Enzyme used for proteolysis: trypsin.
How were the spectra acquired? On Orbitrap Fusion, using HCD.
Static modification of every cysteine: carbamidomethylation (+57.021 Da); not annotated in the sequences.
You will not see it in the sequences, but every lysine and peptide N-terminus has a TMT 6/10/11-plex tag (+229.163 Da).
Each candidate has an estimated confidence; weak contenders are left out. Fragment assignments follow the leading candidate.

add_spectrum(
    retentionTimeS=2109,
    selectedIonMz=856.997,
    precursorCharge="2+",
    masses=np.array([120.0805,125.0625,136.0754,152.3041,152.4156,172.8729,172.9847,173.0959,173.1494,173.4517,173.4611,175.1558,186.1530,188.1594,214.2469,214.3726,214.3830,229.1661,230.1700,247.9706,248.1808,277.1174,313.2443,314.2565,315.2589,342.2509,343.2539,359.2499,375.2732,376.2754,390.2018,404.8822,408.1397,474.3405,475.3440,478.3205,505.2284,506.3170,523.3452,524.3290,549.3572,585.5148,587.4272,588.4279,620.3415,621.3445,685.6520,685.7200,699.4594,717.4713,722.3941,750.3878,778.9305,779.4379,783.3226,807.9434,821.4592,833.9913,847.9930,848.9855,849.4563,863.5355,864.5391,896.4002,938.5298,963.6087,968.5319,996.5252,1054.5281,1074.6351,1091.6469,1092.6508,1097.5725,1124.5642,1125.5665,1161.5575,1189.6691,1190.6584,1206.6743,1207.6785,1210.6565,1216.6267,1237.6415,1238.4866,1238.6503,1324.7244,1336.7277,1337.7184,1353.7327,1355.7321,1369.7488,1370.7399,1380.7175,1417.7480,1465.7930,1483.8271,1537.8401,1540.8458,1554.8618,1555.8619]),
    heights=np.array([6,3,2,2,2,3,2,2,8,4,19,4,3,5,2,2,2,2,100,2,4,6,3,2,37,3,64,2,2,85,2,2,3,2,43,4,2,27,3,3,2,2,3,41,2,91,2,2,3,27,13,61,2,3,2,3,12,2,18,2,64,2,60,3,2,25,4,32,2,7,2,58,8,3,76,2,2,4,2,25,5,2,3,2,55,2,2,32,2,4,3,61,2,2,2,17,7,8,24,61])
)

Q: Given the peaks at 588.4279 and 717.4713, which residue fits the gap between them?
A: The distance between the peaks is 129.0434, which fits the residue mass of glutamate (E), 129.0426.

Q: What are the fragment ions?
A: {"376.2754": "y1 +K", "475.3440": "y2 +V", "588.4279": "y3 +L", "717.4713": "y4 +E", "864.5391": "y5 +F", "963.6087": "y6 +V", "1092.6508": "y7 +E", "1207.6785": "y8 +D", "1370.7399": "y9 +Y", "343.2539": "b1 +I", "506.3170": "b2 +Y", "621.3445": "b3 +D", "750.3878": "b4 +E", "849.4563": "b5 +V", "996.5252": "b6 +F", "1125.5665": "b7 +E", "1238.6503": "b8 +L", "1337.7184": "b9 +V", "359.2499": "y1-17", "699.4594": "y4-18", "1074.6351": "y7-18", "1189.6691": "y8-18", "1190.6584": "y8-17", "315.2589": "a1", "478.3205": "a2", "722.3941": "a4", "821.4592": "a5", "968.5319": "a6", "1097.5725": "a7", "1210.6565": "a8", "847.9930": "p-18^2", "277.1174": "internal-FE", "390.2018": "internal-FEL", "408.1397": "internal-YDE", "505.2284": "internal-EVFE", "120.0805": "imm. F", "136.0754": "imm. Y", "230.1700": "whole tag"}

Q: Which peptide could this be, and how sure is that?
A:
#1 IYDEVFELVK (near certain, 99%)

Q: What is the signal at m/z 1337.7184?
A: m/z 1337.7184, ion b9, the first 9 residues (IYDEVFELV), charge 1+.

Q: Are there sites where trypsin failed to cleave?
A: Missed cleavages: none.

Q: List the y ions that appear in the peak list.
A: y1, y2, y3, y4, y5, y6, y7, y8 and y9.